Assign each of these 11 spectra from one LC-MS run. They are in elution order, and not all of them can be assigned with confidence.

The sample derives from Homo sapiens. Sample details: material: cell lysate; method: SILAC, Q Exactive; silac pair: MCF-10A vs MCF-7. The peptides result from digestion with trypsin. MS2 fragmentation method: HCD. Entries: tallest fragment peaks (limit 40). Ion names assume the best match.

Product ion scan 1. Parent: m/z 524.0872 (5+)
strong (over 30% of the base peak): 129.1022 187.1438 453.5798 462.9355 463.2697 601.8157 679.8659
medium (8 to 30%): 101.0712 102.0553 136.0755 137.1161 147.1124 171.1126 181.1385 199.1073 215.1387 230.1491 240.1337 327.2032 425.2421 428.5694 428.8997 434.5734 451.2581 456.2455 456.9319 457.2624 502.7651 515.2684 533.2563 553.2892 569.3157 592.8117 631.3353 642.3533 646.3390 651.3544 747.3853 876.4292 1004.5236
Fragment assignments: 147.1124 = y1 +K, 533.2563 = y4 +EQE, 646.3390 = y5 +I, 747.3853 = y6 +T, 876.4292 = y7 +E, 1004.5236 = y8 +K, 502.7651 = y8 2+, 553.2892 = y9 2+ +T, 601.8157 = y10 2+ +P, 651.3544 = b11 2+, 434.5734 = b11 3+, 129.1022 = y1-H2O, 592.8117 = y10-H2O 2+, 642.3533 = b11-H2O 2+, 327.2032 = PTK internal, 456.2455 = PTKE internal, 101.0712 = immonium Q, 102.0553 = immonium E
Best match: LKKTETQEKNTLPTKETIEQEK (prob. 90%)

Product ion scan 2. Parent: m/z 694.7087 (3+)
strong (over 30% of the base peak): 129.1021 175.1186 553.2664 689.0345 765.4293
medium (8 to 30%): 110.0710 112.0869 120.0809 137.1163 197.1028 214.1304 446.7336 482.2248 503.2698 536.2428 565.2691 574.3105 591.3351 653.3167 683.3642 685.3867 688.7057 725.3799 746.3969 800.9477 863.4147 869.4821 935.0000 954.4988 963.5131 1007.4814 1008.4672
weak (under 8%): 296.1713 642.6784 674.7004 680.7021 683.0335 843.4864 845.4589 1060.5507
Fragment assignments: 175.1186 = y1 +R, 591.3351 = y4 +PYR, 296.1713 = y4 2+, 765.4293 = y14 2+, 800.9477 = y15 2+ +A, 869.4821 = y16 2+ +H, 935.0000 = y17 2+ +M, 214.1304 = b2 +GR, 482.2248 = b4 +MH, 553.2664 = b5 +A, 446.7336 = b9 2+, 503.2698 = b10 2+ +L, 746.3969 = b15 2+, 954.4988 = b18 2+ +PYR, 574.3105 = y4-NH3, 845.4589 = y7-NH3, 1060.5507 = y9-NH3, 197.1028 = b2-NH3, 536.2428 = b5-NH3, 688.7057 = parent-H2O 3+, 689.0345 = parent-NH3 3+, 110.0710 = immonium H, 112.0869 = immonium R-NH3
Best match: GRMHAPGKGLSQSALPYRR (prob. 90%)

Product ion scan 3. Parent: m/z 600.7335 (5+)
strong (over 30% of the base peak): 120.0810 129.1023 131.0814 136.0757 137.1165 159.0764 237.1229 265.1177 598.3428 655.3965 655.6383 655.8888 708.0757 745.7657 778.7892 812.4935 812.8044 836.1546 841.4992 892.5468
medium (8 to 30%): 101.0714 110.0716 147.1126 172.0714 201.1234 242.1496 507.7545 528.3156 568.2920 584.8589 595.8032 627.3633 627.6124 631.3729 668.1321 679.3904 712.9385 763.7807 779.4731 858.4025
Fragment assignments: 147.1126 = y1 +K, 892.5468 = y16 2+, 708.0757 = y19 3+ +SHN, 745.7657 = y20 3+ +I, 778.7892 = y21 3+ +V, 836.1546 = y23 3+ +AT, 159.0764 = b2 +AS, 129.1023 = y1-H2O, 131.0814 = a2, 110.0716 = immonium H, 136.0757 = immonium Y
Best match: ASGNYATVISHNPETKKTRVKLPSGSKK with an M+1 precursor (prob. 80%); or ASGN[+0.9840]YATVISHNPETKKTRVKLPSGSKK (prob. 5%)
Deamidation and a 13C precursor both add about 1 Da.

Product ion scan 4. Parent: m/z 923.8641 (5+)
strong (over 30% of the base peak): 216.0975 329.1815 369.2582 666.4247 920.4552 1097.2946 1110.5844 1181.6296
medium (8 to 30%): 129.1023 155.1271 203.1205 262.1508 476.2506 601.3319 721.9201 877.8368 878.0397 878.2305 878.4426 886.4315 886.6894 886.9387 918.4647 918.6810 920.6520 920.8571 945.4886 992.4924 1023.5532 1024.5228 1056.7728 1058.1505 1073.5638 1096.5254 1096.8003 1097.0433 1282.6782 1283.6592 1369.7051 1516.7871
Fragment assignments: 262.1508 = y2 +SR, 945.4886 = y8, 1073.5638 = y9 +Q, 601.3319 = y10 2+ +K, 721.9201 = y12 2+ +IK, 1058.1505 = b26 3+, 203.1205 = a2
Best match: VMYEKEAKQQEEKIEKMRAEDGENYDIKKQAEILQESR with an M+1 precursor (prob. 55%)

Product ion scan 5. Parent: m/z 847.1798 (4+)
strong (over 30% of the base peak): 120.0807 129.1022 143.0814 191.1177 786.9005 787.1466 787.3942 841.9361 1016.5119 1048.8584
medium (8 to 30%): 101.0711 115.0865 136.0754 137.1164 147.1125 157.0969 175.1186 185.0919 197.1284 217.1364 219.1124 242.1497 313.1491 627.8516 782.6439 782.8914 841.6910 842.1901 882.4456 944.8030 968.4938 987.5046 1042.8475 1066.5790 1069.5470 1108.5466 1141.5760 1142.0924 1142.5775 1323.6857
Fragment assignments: 147.1125 = y1 +K, 627.8516 = y11 2+, 944.8030 = y25 3+, 968.4938 = y26 3+ +A, 987.5046 = y27 3+ +G, 1016.5119 = y28 3+ +S, 1048.8584 = y29 3+ +P, 786.9005 = y29 4+, 143.0814 = b2 +AA, 242.1497 = b3 +V, 129.1022 = y1-H2O, 115.0865 = a2, 313.1491 = PSGA internal, 136.0754 = immonium Y, 787.1466 = y29 4+ isotope, 787.3942 = y29 4+ 2nd isotope
Best match: AAVPSGASTGIYEALELRDN[+0.9840]DKTRYMGKGVSK (prob. 85%); or AAVPSGASTGIYEALELRDNDKTRYMGKGVSK with an M+1 precursor (prob. 5%)
Deamidation and a 13C precursor both add about 1 Da.

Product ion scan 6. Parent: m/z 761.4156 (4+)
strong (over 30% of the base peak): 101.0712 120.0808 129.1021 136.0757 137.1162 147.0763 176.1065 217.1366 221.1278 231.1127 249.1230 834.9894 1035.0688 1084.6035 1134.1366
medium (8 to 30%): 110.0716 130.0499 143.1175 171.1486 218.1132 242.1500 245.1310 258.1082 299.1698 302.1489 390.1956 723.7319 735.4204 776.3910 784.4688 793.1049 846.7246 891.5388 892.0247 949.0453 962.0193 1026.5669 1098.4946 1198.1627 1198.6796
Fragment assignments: 390.1956 = y3 +NEK, 784.4688 = y14 2+, 834.9894 = y15 2+ +T, 891.5388 = y16 2+ +L, 949.0453 = y17 2+ +D, 1035.0688 = y19 2+ +GD, 1084.6035 = y20 2+ +V, 1134.1366 = y21 2+ +V, 1198.1627 = y22 2+ +Q, 249.1230 = b2 +FT, 776.3910 = b8, 129.1021 = y1-H2O, 231.1127 = b2-H2O, 302.1489 = b3-H2O, 221.1278 = a2, 242.1500 = IQ internal, 299.1698 = GIQ internal, 101.0712 = immonium Q, 120.0808 = immonium F
Best match: FTASAGIQVVGDDLTVTNPKRIAKAVNEK (prob. 90%)

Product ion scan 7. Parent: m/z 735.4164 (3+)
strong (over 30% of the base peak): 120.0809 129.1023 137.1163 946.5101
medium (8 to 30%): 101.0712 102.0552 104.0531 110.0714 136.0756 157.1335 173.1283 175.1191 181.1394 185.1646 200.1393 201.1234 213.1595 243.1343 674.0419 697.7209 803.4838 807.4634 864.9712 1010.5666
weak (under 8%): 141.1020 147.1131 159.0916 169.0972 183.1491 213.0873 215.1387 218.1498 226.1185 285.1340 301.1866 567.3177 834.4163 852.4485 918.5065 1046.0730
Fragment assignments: 147.1131 = y1 +K, 218.1498 = y2 +A, 807.4634 = y14 2+, 864.9712 = y15 2+ +N[+0.9840], 946.5101 = y16 2+ +Y, 1010.5666 = y17 2+ +K, 674.0419 = y17 3+, 1046.0730 = y18 2+ +A, 697.7209 = y18 3+, 129.1023 = y1-H2O, 200.1393 = y2-H2O, 201.1234 = y2-NH3, 157.1335 = a2, 101.0712 = immonium Q, 102.0552 = immonium E, 136.0756 = immonium Y
Best match: LAKYN[+0.9840]QLLRIEEELGSKAK (prob. 85%)

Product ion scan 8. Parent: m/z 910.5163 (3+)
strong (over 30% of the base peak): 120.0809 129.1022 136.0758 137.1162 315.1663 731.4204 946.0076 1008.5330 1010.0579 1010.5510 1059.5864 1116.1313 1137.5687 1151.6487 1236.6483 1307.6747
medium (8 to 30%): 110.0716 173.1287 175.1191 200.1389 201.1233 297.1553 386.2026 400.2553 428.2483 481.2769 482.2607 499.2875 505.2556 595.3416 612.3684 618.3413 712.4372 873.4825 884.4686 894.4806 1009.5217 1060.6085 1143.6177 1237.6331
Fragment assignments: 175.1191 = y1 +R, 505.2556 = y4 +QMA, 618.3413 = y5 +I, 731.4204 = y6 +L, 894.4806 = y7 +Y, 1008.5330 = y8 +N, 1137.5687 = y9 +E, 1236.6483 = y10 +V, 1307.6747 = y11 +A, 946.0076 = y16 2+, 1010.0579 = y17 2+ +K, 1059.5864 = y18 2+ +V, 1116.1313 = y19 2+ +L, 1151.6487 = y20 2+ +A, 201.1233 = b2 +LS, 315.1663 = b3 +N, 428.2483 = b4 +L, 499.2875 = b5 +A, 612.3684 = b6 +L, 297.1553 = b3-H2O, 481.2769 = b5-H2O, 482.2607 = b5-NH3, 595.3416 = b6-NH3, 173.1287 = a2, 400.2553 = a4, 200.1389 = KA internal, 386.2026 = SNLA internal, 136.0758 = immonium Y, 1010.5510 = y17 2+ isotope
Best match: LSNLALVKPEKTKAVENYLIQMAR (prob. 99%)

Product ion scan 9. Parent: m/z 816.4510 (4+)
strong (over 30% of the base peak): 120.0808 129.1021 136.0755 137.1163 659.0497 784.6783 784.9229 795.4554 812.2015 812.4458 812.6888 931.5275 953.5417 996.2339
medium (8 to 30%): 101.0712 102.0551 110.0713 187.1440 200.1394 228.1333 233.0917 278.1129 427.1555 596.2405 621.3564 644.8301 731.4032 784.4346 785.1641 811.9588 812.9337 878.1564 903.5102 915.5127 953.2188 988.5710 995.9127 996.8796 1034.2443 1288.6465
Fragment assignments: 795.4554 = y14 2+, 931.5275 = y17 2+ +GSK, 621.3564 = y17 3+, 659.0497 = y18 3+ +L, 915.5127 = y24 3+, 953.2188 = y25 3+ +L, 278.1129 = b2 +YN, 1288.6465 = b10, 644.8301 = b10 2+, 129.1021 = y1-H2O, 200.1394 = y2-H2O, 811.9588 = parent-H2O 4+, 812.2015 = parent-NH3 4+, 101.0712 = immonium Q, 102.0551 = immonium E, 120.0808 = immonium F, 136.0755 = immonium Y, 812.4458 = parent-NH3 4+ isotope
Best match: YNQLLRIEEELGSKAKFAGRNFRNPLAK (prob. 60%)

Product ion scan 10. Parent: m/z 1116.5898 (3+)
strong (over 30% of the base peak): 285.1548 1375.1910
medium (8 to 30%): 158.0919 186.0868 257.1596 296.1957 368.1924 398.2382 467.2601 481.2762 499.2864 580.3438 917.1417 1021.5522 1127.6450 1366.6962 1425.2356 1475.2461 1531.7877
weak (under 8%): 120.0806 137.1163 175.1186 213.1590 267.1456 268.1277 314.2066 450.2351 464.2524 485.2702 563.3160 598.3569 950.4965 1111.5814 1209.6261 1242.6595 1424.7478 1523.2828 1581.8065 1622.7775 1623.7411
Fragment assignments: 175.1186 = y1 +R, 1127.6450 = y11, 1242.6595 = y12 +D, 1021.5522 = y19 2+, 1209.6261 = y22 2+ +FND, 1375.1910 = y25 2+ +PAY, 1424.7478 = y26 2+ +V, 1475.2461 = y27 2+ +T, 1531.7877 = y28 2+ +I, 186.0868 = b2 +NA, 285.1548 = b3 +V, 398.2382 = b4 +I, 499.2864 = b5 +T, 598.3569 = b6 +V, 1366.6962 = y25-NH3 2+, 1523.2828 = y28-NH3 2+, 267.1456 = b3-H2O, 268.1277 = b3-NH3, 481.2762 = b5-H2O, 580.3438 = b6-H2O, 158.0919 = a2, 257.1596 = a3, 213.1590 = VI internal, 296.1957 = VIT-H2O internal, 314.2066 = VIT internal, 120.0806 = immonium F
Best match: NAVITVPAYFNDSQRQATKDAGQISGLNVLR with an M+1 precursor (prob. 90%)

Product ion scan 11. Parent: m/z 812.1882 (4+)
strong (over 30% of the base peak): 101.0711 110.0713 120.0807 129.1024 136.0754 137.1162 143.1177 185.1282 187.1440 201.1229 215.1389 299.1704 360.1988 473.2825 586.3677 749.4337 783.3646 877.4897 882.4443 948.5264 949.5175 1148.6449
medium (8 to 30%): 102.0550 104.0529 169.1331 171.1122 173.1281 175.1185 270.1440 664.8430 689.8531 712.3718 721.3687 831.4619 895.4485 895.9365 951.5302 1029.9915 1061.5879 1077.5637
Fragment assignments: 175.1185 = y1 +R, 360.1988 = y3 +NA, 473.2825 = y4 +I, 586.3677 = y5 +L, 749.4337 = y6 +Y, 877.4897 = y7 +Q, 948.5264 = y8 +A, 1148.6449 = y10 +SL, 185.1282 = b2 +IA, 299.1704 = b3 +N, 689.8531 = b14-H2O 2+, 101.0711 = immonium Q, 102.0550 = immonium E, 136.0754 = immonium Y
Best match: IANPVEGSSGRQVTITGSAASISLAQYLINAR with an M+1 precursor (prob. 90%)